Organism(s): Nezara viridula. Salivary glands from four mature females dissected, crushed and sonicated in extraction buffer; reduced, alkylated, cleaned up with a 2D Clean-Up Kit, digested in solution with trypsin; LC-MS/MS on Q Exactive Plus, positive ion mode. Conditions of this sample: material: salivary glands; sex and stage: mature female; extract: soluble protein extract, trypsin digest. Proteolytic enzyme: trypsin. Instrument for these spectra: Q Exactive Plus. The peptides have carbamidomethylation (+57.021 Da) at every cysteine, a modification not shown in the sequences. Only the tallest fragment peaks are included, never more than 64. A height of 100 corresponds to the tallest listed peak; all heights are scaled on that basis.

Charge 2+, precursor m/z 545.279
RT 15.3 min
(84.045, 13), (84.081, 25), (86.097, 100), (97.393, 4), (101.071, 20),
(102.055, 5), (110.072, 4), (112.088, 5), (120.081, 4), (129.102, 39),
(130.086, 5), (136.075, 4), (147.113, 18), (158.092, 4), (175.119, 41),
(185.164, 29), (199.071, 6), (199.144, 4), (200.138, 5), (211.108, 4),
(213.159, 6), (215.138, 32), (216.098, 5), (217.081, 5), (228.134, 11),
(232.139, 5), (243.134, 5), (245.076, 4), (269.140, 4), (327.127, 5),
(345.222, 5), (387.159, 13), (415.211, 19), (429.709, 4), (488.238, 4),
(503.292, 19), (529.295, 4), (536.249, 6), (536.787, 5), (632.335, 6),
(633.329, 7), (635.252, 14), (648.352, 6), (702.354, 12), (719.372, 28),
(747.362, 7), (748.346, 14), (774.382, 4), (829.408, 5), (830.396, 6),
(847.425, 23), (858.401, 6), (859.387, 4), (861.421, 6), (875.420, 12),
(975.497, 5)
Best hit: LEQSESALGR
Estimated probability: 0.99
Modified residues: none; Chemical formula: C44H76N14O18; Explained intensity: 54%; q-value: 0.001; Protein match: COP9 signalosome complex subunit 5 (NEZAVI_LOCUS12046, A0A9P0MU34); Position in protein: 278-287; Taxon: Nezara viridula; Precursor neutral mass: 1088.543 Da
Marked peaks:
(84.045, 13) <imm(E-H2O)>, (84.081, 25) <unknown>, (86.097, 100) <imm(L/I)>, (97.393, 4) <unknown>, (101.071, 20) <imm(Q)>,
(102.055, 5) <imm(E)>, (110.072, 4) <unknown>, (112.088, 5) <imm(R-NH3)>, (120.081, 4) <unknown>, (129.102, 39) <unknown>,
(130.086, 5) <unknown>, (136.075, 4) <unknown>, (147.113, 18) <unknown>, (158.092, 4) <y(1)-NH3>, (175.119, 41) <y(1)>,
(185.164, 29) <unknown>, (199.071, 6) <internal-SE-H2O>, (199.144, 4) <unknown>, (200.138, 5) <unknown>, (211.108, 4) <unknown>,
(213.159, 6) <unknown>, (215.138, 32) <a(2)>, (216.098, 5) <internal-QS>, (217.081, 5) <internal-SE>, (228.134, 11) <unknown>,
(232.139, 5) <y(2)>, (243.134, 5) <b(2)>, (245.076, 4) <unknown>, (269.140, 4) <unknown>, (327.127, 5) <unknown>,
(345.222, 5) <y(3)>, (387.159, 13) <unknown>, (415.211, 19) <y(8)-H2O++>, (429.709, 4) <unknown>, (488.238, 4) <unknown>,
(503.292, 19) <y(5)>, (529.295, 4) <unknown>, (536.249, 6) <unknown>, (536.787, 5) <unknown>, (632.335, 6) <y(6)>,
(633.329, 7) <unknown>, (635.252, 14) <unknown>, (648.352, 6) <unknown>, (702.354, 12) <unknown>, (719.372, 28) <y(7)>,
(747.362, 7) <unknown>, (748.346, 14) <unknown>, (774.382, 4) <unknown>, (829.408, 5) <y(8)-H2O>, (830.396, 6) <y(8)-NH3>,
(847.425, 23) <y(8)>, (858.401, 6) <unknown>, (859.387, 4) <unknown>, (861.421, 6) <unknown>, (875.420, 12) <unknown>,
(975.497, 5) <unknown>